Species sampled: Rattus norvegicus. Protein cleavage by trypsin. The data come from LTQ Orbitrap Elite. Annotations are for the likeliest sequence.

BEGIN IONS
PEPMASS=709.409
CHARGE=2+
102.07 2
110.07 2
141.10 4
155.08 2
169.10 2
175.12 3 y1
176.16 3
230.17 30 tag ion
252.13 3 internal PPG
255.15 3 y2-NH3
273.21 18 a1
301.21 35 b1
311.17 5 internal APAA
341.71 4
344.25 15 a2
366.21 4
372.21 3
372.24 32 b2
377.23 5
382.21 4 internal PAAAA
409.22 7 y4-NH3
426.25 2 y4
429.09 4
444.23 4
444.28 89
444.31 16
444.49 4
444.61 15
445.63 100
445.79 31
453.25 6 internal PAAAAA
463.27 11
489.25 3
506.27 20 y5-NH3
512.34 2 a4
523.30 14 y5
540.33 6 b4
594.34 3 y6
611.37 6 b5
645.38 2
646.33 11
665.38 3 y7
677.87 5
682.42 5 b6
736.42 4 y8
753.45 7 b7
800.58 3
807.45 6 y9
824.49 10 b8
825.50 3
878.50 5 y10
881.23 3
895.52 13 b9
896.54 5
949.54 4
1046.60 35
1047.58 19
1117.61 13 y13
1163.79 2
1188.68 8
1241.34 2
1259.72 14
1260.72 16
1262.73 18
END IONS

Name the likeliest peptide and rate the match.
[TMT6plex]-AAPAAAAAAPPGPR
Reliability: confident, 99%